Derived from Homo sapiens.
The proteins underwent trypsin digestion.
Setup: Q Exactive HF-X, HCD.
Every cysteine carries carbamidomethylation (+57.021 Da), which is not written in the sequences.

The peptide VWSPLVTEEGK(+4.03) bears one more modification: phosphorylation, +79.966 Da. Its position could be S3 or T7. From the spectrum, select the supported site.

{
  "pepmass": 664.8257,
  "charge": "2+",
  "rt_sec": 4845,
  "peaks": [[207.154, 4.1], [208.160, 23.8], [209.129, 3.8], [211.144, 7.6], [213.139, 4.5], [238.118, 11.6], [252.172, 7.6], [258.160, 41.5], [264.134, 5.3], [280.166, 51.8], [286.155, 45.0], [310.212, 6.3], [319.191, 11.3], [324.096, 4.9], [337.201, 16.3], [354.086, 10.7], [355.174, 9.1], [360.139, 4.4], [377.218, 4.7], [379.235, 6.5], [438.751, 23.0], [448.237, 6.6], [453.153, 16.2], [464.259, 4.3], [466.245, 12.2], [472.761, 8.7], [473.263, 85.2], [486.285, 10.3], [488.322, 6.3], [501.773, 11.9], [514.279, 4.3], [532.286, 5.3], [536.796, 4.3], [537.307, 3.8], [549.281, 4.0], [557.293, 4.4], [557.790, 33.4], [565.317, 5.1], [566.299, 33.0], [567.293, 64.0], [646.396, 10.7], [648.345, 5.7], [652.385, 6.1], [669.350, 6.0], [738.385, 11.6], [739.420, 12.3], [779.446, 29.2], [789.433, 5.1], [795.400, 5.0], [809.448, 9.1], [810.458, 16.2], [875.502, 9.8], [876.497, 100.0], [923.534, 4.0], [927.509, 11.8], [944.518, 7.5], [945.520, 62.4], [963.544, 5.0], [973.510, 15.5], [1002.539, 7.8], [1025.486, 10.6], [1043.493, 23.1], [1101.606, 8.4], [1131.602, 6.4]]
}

S3 bears the modification, and the peptide is VWS(+79.97)PLVTEEGK(+4.03). Take y5 at 567.293, y7 at 779.446 and y8 at 876.497: this evidence fits S3 and not T7.

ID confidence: confident, 99%
What each peak is:
- y2, 208.160
- y3, 337.201
- y4, 466.245
- y5, 567.293
- y7, 779.446
- y8, 876.497
- y8^2, 438.751
- y9, 1043.493
- b2, 286.155
- b3, 453.153
- y3-18, 319.191
- y4-18, 448.237
- y5-18, 549.281
- y6-18, 648.345
- y9-98, 945.520
- y9-18, 1025.486
- y9-98^2, 473.263
- y10-98, 1131.602
- y10-98^2, 566.299
- b3-98, 355.174
- b5-98, 565.317
- a2, 258.160
- int PL, 211.144
- int PLV, 310.212
- int WS(+79.97), 354.086
- int TEE, 360.139